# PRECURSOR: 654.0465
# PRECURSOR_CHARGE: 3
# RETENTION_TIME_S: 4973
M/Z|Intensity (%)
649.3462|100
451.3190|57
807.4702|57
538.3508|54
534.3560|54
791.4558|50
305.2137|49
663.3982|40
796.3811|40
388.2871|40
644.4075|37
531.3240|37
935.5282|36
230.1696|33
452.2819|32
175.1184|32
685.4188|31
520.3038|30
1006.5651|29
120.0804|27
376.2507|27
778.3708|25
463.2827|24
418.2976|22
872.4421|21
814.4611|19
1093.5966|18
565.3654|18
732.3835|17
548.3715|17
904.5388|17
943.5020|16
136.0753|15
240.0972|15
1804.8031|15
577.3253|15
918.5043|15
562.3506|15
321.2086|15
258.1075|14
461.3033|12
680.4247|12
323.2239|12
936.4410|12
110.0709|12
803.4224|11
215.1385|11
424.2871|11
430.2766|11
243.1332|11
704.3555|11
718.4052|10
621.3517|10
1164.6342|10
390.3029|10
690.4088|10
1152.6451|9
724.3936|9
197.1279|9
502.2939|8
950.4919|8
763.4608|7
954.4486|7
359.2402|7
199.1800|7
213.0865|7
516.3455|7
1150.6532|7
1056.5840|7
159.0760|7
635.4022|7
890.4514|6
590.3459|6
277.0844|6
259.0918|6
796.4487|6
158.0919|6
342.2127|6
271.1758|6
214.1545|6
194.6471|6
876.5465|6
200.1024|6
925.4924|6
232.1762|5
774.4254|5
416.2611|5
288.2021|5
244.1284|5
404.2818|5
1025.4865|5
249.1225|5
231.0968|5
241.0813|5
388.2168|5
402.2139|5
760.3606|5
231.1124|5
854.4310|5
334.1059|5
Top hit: TK[TMTpro]EQILEEFSK[TMTpro] (prob. 0.99)
Formula: C76[13C]14H148N16[15N]4O27 | Monoisotopic mass: 1959.1174 Da | Bonds covered: 9 of 10 | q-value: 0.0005 | Source protein: Heterogeneous nuclear ribonucleoprotein Q (Syncrip, Q7TMK9) | Species: Mus musculus | Measured neutral mass: 1959.118 Da | Residues the ladder does not order: T1-K2
Fragment matches: 120.0804 [F immonium]; 305.2137 [intact tag]; 451.3190 [y1]; 516.3455 [b2-18]; 534.3560 [b2]; 538.3508 [y2]; 635.4022 [a3]; 663.3982 [b3]; 685.4188 [y3]; 690.4088 [internal K[TMTpro]EQ]; 763.4608 [a4]; 774.4254 [b4-17]; 791.4558 [b4]; 796.4487 [y4-18]; 814.4611 [y4]; 876.5465 [a5]; 904.5388 [b5]; 925.4924 [y5-18]; 943.5020 [y5]; 1056.5840 [y6]; 1152.6451 [y7-17]

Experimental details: The sample was sourced from Mus musculus. Enzymatic digestion was performed using trypsin. Acquired on Orbitrap Fusion Lumos.